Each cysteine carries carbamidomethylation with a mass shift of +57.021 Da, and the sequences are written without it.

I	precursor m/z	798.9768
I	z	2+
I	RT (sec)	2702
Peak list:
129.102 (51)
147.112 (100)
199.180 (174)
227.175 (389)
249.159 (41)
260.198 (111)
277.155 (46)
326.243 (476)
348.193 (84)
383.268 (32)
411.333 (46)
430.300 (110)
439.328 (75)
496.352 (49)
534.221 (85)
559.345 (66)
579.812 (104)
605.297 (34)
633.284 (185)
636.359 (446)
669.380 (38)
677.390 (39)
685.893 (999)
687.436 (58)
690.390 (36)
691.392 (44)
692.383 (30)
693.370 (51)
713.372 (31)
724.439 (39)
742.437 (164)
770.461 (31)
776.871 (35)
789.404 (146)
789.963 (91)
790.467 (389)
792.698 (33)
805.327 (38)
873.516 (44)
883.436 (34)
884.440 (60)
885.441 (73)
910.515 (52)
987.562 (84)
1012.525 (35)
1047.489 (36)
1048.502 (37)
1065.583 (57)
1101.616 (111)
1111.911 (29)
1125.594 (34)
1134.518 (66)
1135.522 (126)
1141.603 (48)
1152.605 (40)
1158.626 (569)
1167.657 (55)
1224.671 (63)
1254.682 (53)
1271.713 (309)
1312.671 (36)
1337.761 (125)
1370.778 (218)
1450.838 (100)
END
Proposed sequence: IIVLGNNWKEGLLK
How sure: 0.99
Modifications: none
Formula: C75H125N19O19
Intensity explained: 78%
Neutral mass: 1595.939 Da
Order not shown by the fragments: none
Fragment annotation: 129.102 = y1-H2O+, 147.112 = y1+, 199.180 = a2+, 227.175 = b2+, 260.198 = y2+, 326.243 = b3+, 411.333 = a4+, 430.300 = y4+, 439.328 = b4+, 496.352 = b5+, 559.345 = y5+, 579.812 = y10++, 636.359 = y11++, 669.380 = b12++, 677.390 = y12-NH3++, 685.893 = y12++, 687.436 = y6+, 724.439 = b7+, 742.437 = y13++, 789.963 = parent-H2O++, 790.467 = parent-NH3++, 873.516 = y7+, 910.515 = b8+, 987.562 = y8+, 1101.616 = y9+, 1141.603 = y10-NH3+, 1158.626 = y10+, 1167.657 = b10+, 1224.671 = b11+, 1254.682 = y11-NH3+, 1271.713 = y11+, 1337.761 = b12+, 1370.778 = y12+, 1450.838 = b13+

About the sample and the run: The spectra were recorded with HCD fragmentation. No biological sample was used; the peptides were synthesised.